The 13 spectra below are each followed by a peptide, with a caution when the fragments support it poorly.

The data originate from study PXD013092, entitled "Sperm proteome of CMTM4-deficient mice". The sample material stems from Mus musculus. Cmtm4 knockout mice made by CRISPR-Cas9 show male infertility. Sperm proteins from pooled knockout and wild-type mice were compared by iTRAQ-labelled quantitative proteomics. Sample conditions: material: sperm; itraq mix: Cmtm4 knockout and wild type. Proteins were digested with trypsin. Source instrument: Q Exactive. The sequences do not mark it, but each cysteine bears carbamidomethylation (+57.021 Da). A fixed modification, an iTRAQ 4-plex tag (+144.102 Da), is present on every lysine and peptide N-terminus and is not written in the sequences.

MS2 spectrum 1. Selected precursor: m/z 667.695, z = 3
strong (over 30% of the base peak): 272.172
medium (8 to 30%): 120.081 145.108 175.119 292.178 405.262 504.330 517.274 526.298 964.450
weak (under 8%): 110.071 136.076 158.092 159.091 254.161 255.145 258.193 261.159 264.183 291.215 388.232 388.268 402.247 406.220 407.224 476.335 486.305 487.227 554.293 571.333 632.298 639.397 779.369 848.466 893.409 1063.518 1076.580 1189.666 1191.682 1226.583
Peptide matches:
1. FLVYVANFDEKDPR | probable
Bonds covered: 5 of 13; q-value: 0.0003; Stretches of unproven order: Y4-D12
Fragment matches: 120.081 Imm-F, 136.076 Imm-Y, 145.108 cleaved tag, 158.092 y1-NH3, 175.119 y1, 254.161 y2-H2O, 255.145 y2-NH3, 264.183 a1, 272.172 y2, 292.178 b1, 388.232 KD internal, 402.247 EK internal, 405.262 b2, 476.335 a3, 504.330 b3, 517.274 DEK internal, 632.298 DEKD internal

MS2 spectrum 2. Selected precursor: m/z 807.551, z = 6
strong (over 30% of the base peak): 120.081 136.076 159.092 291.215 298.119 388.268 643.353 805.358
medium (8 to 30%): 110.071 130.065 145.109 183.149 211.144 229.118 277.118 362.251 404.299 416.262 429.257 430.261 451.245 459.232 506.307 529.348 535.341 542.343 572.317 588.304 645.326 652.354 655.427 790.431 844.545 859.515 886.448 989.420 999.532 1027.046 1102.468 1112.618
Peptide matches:
1. KDVVELTDDTFDKNVLDSEDVWM[+15.9949]VEFYAPWCGHCK | uncertain
Fragment matches: 110.071 Imm-H, 120.081 Imm-F, 136.076 Imm-Y, 145.109 cleaved tag, 159.092 Imm-W, 229.118 VE internal, 277.118 EF internal, 291.215 y1, 430.261 b5 2+, 451.245 y2, 588.304 y3, 643.353 b9-H2O 2+, 645.326 y4, 652.354 b9 2+, 805.358 y5, 859.515 b5, 1027.046 b14 2+

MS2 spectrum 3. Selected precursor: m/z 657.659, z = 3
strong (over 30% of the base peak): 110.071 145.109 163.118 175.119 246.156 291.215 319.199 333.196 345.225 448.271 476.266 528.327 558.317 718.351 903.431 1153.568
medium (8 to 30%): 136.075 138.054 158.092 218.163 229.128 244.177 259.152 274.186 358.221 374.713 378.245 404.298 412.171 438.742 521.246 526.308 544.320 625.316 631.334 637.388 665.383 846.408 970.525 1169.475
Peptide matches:
1. NVLGHM[+15.9949]QQGGAPSPFDR | secure
Bonds covered: 8 of 16; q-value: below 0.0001; Stretches of unproven order: L3-G4, M6-Q8, G10-A11, P12-D16
Fragment matches: 110.071 Imm-H, 145.109 cleaved tag, 158.092 y1-NH3, 175.119 y1, 259.152 b1, 333.196 b5 2+, 358.221 b2, 528.327 b4, 637.388 a5, 665.383 b5, 718.351 y6, 846.408 y8, 903.431 y9

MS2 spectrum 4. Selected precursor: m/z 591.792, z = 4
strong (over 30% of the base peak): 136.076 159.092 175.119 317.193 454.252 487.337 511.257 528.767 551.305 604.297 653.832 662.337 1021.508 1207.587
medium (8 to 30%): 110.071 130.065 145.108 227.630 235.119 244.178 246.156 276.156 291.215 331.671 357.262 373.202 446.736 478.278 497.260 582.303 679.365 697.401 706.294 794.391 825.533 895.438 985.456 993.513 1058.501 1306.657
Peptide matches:
1. VSREEFEWVYTDQPHAAR | secure
Bonds covered: 14 of 17; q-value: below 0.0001; Stretches of unproven order: S2-E5
Fragment matches: 110.071 Imm-H, 136.076 Imm-Y, 145.108 cleaved tag, 159.092 Imm-W, 175.119 y1, 227.630 y4 2+, 235.119 PH internal, 244.178 b1, 246.156 y2, 276.156 y5 2+, 317.193 y3, 331.671 y6-NH3 2+, 373.202 b5 2+, 446.736 b6 2+, 454.252 y4, 511.257 b7 2+, 551.305 y5, 604.297 b8 2+, 653.832 b9 2+, 662.337 y6-NH3, 679.365 y6, 794.391 y7, 895.438 y8, 993.513 a7, 1021.508 b7, 1058.501 y9, 1207.587 b8, 1306.657 b9

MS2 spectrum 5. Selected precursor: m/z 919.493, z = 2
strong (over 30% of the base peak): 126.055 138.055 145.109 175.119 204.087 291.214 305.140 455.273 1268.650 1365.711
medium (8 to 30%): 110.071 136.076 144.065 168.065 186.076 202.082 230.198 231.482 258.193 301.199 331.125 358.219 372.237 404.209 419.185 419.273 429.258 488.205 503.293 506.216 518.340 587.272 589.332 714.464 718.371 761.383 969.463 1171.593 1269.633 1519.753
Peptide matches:
1. LNTPPPLAEEEGLASR | secure
Bonds covered: 8 of 15; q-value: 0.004; Stretches of unproven order: P6-E9, G12-S15
Fragment matches: 145.109 cleaved tag, 175.119 y1, 230.198 a1, 258.193 b1, 372.237 b2, 455.273 b3-H2O, 503.293 y5, 761.383 y7, 1171.593 y11, 1268.650 y12, 1365.711 y13

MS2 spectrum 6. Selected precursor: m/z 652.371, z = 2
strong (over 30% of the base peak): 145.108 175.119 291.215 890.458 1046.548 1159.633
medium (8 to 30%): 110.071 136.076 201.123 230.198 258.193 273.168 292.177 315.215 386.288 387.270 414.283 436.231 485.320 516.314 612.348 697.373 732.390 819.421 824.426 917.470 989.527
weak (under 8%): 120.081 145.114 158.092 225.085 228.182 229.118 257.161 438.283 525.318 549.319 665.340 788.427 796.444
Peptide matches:
1. IGVASSEELVR | secure
Bonds covered: 8 of 10; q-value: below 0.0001; Stretches of unproven order: S6-E7, L9-V10
Fragment matches: 145.108 cleaved tag, 158.092 y1-NH3, 175.119 y1, 230.198 a1, 257.161 y2-NH3, 258.193 b1, 315.215 b2, 386.288 a3, 387.270 y3, 414.283 b3, 485.320 b4, 516.314 y4, 732.390 y6, 788.427 b7, 819.421 y7, 890.458 y8, 917.470 b8, 989.527 y9, 1046.548 y10

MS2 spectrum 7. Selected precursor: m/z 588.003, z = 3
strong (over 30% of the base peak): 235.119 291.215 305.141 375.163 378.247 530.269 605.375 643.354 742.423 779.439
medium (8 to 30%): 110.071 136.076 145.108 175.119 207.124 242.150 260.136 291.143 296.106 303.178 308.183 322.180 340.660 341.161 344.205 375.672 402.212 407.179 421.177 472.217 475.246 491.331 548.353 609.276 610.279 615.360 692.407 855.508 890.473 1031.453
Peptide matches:
1. EQQIVIQSSGGLSK | secure
Bonds covered: 12 of 13; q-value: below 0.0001; Stretches of unproven order: E1-Q2
Fragment matches: 145.108 cleaved tag, 242.150 QI internal, 291.215 y1, 378.247 y2, 402.212 b2, 491.331 y3, 530.269 b3, 548.353 y4, 605.375 y5, 615.360 a4, 643.354 b4, 692.407 y6, 742.423 b5, 779.439 y7, 855.508 b6, 890.473 y8-NH3

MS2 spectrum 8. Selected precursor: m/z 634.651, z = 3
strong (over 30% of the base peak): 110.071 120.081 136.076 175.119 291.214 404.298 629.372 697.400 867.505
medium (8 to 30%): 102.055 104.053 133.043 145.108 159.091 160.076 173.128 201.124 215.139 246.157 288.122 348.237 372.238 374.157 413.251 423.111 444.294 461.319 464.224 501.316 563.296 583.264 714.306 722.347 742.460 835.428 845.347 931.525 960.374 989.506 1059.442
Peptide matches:
1. TVVGQITVDMMYGGMR | secure
Bonds covered: 11 of 15; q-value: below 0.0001; Stretches of unproven order: Y12-M15
Fragment matches: 104.053 Imm-M, 136.076 Imm-Y, 145.108 cleaved tag, 175.119 y1, 246.157 b1, 444.294 b3, 501.316 b4, 583.264 y5, 629.372 b5, 714.306 y6, 742.460 b6, 845.347 y7, 960.374 y8, 1059.442 y9

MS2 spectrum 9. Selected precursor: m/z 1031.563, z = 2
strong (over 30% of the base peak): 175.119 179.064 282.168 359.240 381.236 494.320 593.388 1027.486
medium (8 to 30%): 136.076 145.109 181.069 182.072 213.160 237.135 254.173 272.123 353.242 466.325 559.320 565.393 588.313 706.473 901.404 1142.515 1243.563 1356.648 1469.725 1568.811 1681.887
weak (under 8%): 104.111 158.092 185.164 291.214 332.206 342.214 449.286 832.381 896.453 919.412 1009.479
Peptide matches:
1. HVLVILTDMSSYAEALR | secure
Bonds covered: 12 of 16; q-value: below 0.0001; Stretches of unproven order: S10-Y12, A13-E14, A15-L16
Fragment matches: 136.076 Imm-Y, 145.109 cleaved tag, 158.092 y1-NH3, 175.119 y1, 185.164 VL-CO internal, 213.160 VL internal, 254.173 a1, 272.123 AEA internal, 282.168 b1, 342.214 y3-NH3, 353.242 a2, 359.240 y3, 381.236 b2, 466.325 a3, 494.320 b3, 559.320 y5, 565.393 a4, 593.388 b4, 706.473 b5, 896.453 y8, 1009.479 y9-H2O, 1027.486 y9, 1142.515 y10, 1243.563 y11, 1356.648 y12, 1469.725 y13, 1568.811 y14, 1681.887 y15

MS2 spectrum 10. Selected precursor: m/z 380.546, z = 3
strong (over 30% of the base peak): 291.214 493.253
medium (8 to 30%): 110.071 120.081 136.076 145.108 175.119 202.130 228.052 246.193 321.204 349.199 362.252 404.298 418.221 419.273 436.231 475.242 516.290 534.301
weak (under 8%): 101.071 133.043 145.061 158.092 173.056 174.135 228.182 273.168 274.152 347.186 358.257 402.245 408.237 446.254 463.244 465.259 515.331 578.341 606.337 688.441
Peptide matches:
1. GFSGLDGAK | secure
Bonds covered: 8 of 8; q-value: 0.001; Stretches of unproven order: none
Fragment matches: 120.081 Imm-F, 145.061 SG internal, 145.108 cleaved tag, 173.056 DG internal, 174.135 a1, 202.130 b1, 291.214 y1, 321.204 a2, 349.199 b2, 362.252 y2, 402.245 y3-NH3, 408.237 a3, 418.221 b3-H2O, 419.273 y3, 436.231 b3, 465.259 a4, 475.242 b4-H2O, 493.253 b4, 516.290 y4-H2O, 534.301 y4, 578.341 a5, 606.337 b5

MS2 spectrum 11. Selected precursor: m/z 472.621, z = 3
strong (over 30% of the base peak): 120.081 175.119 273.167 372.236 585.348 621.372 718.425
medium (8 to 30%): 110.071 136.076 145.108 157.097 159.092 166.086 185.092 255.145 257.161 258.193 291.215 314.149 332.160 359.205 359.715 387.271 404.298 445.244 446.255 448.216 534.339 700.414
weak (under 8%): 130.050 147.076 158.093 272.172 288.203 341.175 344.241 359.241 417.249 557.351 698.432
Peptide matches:
1. QVVNIPSFIVR | secure
Bonds covered: 8 of 10; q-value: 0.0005; Stretches of unproven order: V3-N4, I9-V10
Fragment matches: 120.081 Imm-F, 145.108 cleaved tag, 157.097 PS-CO internal, 158.093 y1-NH3, 175.119 y1, 185.092 PS internal, 257.161 y2-NH3, 273.167 b1, 314.149 PSF-H2O internal, 332.160 PSF internal, 344.241 a2, 359.715 y6 2+, 372.236 b2, 387.271 y3, 445.244 IPSF internal, 534.339 y4, 557.351 a4, 585.348 b4, 621.372 y5, 698.432 b5, 700.414 y6-H2O, 718.425 y6

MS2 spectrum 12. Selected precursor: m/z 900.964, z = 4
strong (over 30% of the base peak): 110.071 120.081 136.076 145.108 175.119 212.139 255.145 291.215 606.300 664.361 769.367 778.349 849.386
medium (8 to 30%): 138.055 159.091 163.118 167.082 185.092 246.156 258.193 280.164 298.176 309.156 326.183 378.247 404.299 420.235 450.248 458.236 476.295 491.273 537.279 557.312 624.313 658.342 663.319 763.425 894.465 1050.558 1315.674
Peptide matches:
1. AGFGGDDAPRAVFPSMVGRPRHQGVMVGMGQK | probable
Bonds covered: 8 of 31; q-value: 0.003; Stretches of unproven order: A1-F3, G4-R21, H22-Q23, G24-V25, G28-M29, G30-Q31
Fragment matches: 110.071 Imm-H, 120.081 Imm-F, 145.108 cleaved tag, 291.215 y1, 420.235 b3, 476.295 y3, 658.342 y11 2+, 664.361 y5, 763.425 y6, 894.465 y7, 1050.558 y9, 1315.674 y11

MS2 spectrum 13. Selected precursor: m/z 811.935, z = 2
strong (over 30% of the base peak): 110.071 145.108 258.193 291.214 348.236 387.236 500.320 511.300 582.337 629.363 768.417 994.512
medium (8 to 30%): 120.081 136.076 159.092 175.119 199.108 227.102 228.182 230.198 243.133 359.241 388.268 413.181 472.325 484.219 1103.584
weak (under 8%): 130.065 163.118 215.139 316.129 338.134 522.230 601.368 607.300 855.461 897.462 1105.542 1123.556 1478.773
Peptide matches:
1. LEIEPEWAYGK | secure
Bonds covered: 10 of 10; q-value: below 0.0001; Stretches of unproven order: none
Fragment matches: 136.076 Imm-Y, 145.108 cleaved tag, 159.092 Imm-W, 199.108 EP-CO internal, 215.139 EI-CO internal, 227.102 EP internal, 230.198 a1, 243.133 EI internal, 258.193 b1, 291.214 y1, 316.129 EW internal, 348.236 y2, 359.241 a2, 387.236 b2, 413.181 PEW internal, 472.325 a3, 484.219 PEWA internal, 500.320 b3, 511.300 y3, 582.337 y4, 601.368 a4, 629.363 b4, 768.417 y5, 855.461 b6, 897.462 y6, 994.512 y7, 1105.542 y8-H2O, 1123.556 y8